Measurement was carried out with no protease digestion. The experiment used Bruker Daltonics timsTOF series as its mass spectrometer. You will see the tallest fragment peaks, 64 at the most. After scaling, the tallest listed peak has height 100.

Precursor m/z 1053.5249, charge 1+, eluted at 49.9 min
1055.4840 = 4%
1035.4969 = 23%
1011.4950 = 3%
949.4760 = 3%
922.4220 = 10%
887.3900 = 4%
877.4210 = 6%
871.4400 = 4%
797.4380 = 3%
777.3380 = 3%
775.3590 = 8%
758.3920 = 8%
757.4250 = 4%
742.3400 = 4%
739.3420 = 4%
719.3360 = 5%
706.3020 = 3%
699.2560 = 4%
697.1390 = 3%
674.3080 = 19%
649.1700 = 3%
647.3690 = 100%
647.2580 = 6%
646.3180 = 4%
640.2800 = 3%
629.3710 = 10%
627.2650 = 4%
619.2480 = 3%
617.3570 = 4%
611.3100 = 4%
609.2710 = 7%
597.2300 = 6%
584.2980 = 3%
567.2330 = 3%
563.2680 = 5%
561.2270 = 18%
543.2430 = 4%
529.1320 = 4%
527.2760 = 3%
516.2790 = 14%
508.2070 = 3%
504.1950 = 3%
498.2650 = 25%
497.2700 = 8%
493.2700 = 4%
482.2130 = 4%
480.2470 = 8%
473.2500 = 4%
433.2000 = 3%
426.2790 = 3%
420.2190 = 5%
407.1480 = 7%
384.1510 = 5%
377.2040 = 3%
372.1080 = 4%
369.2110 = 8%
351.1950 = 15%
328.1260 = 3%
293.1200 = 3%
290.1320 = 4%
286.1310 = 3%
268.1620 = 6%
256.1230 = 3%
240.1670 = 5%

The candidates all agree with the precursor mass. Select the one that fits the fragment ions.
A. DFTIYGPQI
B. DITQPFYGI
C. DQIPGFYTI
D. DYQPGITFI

DYQPGITFI, option D. Counting the matched b and y ions gives 2 for A, 1 for B, 1 for C and 7 for D.

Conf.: near certain, 99%
Assignments:
- y6, 647.3690
- p-H2O, 1035.4969
- b6, 674.3080
- b5, 561.2270
- PGITF internal, 516.2790
- y6-H2O, 629.3710
- b8, 922.4220
- PGIT internal, 369.2110
- y7-NH3, 758.3920
- b7, 775.3590
- b3, 407.1480
- PGI internal, 268.1620
- y7-H2O, 757.4250
- a6, 646.3180
- b4, 504.1950